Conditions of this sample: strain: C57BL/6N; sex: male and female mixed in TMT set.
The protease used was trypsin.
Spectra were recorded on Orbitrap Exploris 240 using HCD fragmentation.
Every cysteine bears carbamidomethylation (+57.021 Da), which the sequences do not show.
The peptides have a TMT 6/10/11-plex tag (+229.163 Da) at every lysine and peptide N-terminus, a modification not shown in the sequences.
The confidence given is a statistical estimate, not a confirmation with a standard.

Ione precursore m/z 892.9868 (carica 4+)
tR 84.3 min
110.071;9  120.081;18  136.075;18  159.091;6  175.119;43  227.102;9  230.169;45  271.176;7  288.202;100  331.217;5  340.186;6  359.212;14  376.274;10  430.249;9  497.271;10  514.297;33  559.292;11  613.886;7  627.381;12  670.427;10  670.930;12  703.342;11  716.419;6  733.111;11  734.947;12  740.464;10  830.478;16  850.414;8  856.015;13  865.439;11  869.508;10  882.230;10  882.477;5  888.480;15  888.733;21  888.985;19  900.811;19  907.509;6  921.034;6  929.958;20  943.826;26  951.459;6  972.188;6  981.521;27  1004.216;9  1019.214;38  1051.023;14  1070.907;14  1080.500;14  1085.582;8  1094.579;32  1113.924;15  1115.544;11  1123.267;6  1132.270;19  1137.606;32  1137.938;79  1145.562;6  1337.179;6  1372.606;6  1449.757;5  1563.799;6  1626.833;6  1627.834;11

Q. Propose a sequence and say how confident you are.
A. EAEGSFTEYEKEIEELKELLPEIR (confidence 99%)

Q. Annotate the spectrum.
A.
- y2, 288.20
- intact tag, 230.17
- y1, 175.12
- b20 3+, 1019.21
- y4, 514.30
- b22 3+, 1094.58
- b19 3+, 981.52
- b18 3+, 943.83
- precursor-NH3 4+, 888.73
- b12 2+, 929.96
- b23 3+, 1132.27
- b17 3+, 900.81
- precursor-NH3 4+ iso1, 888.99
- imm(Y), 136.08
- imm(F), 120.08
- y16 3+, 830.48
- precursor-H2O 4+, 888.48
- y23 3+, 1070.91
- b1, 359.21
- b14 2+, 1051.02
- b8, 1080.50
- y12 2+, 856.02
- y5, 627.38
- y9 2+ iso1, 670.93
- y10 2+, 734.95
- b5, 703.34
- y14 3+, 733.11
- b15 2+, 1115.54
- b3, 559.29
- b11 2+, 865.44
- y9 2+, 670.43
- y6, 740.46
- y7, 869.51
- y4-NH3, 497.27
- y21 3+, 1004.22
- b2, 430.25
- PE internal, 227.10
- b6, 850.41
- y8 2+, 613.89
- y2-NH3, 271.18
- b10, 1372.61
- LPE internal, 340.19
- b7, 951.46
- a1, 331.22

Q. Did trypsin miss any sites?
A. 2 altogether: after K11 and K17.

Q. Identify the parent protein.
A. Nuclear autoantigenic sperm protein (Nasp, Q99MD9), residues 613 to 636.

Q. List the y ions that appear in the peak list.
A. y1, y2, y4, y5, y6, y7, y8, y9, y10, y12, y14, y16, y21 and y23.

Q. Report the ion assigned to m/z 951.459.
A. The signal at m/z 951.459 is annotated b7: the first 7 residues (EAEGSFT), charge 1+.